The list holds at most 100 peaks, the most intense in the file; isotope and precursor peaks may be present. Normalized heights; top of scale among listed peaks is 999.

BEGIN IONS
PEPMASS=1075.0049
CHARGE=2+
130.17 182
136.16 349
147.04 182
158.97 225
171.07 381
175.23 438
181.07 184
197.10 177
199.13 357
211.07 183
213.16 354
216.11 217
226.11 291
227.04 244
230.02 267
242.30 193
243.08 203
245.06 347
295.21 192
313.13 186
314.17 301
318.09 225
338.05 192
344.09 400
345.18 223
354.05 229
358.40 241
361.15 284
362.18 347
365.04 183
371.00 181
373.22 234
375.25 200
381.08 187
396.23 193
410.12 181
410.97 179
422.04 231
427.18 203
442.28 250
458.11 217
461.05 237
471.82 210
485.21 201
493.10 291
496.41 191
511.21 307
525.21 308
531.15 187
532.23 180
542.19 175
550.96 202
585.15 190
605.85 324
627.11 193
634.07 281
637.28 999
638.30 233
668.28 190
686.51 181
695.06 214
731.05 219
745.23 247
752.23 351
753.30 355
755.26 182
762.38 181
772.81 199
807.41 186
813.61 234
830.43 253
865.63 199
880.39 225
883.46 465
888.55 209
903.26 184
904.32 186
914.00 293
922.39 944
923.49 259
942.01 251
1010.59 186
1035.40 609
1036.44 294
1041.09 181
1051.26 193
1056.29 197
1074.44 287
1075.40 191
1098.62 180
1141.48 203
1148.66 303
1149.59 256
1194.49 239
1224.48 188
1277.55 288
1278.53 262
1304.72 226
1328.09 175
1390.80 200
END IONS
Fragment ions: 175.23 y1; 361.15 y2; 637.28 y4; 752.23 y5; 922.39 y7; 1035.40 y8; 1148.66 y9; 1277.55 y10; 1390.80 y11; 753.30 y12++; 511.21 b4-H2O; 354.05 a3; 136.16 Imm-Y; 158.97 Imm-W; 638.30 y4 iso1; 923.49 y7 iso1; 1036.44 y8 iso1; 1149.59 y9 iso1; 1278.53 y10 iso1
Interpretation: AYM(+15.99)M(+15.99)DDLELIGLDYLWR
Est. probability: 99%
Not ruled out: none in contention
Modified residues: oxidation on M3 and oxidation on M4
Formula: C97H145N21O30S2
Calculated mass: 2147.9908 Da
Error: +2.1 ppm
Cleavages seen: 10 of 16
Taxon: Mus musculus

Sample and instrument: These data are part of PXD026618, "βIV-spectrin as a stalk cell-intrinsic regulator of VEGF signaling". The sample under study is from Mus musculus. Conditions of this sample: material: endothelial cells. The instrument used was Orbitrap Fusion Lumos. Fragments were measured at unit resolution, so match them within 0.5 m/z.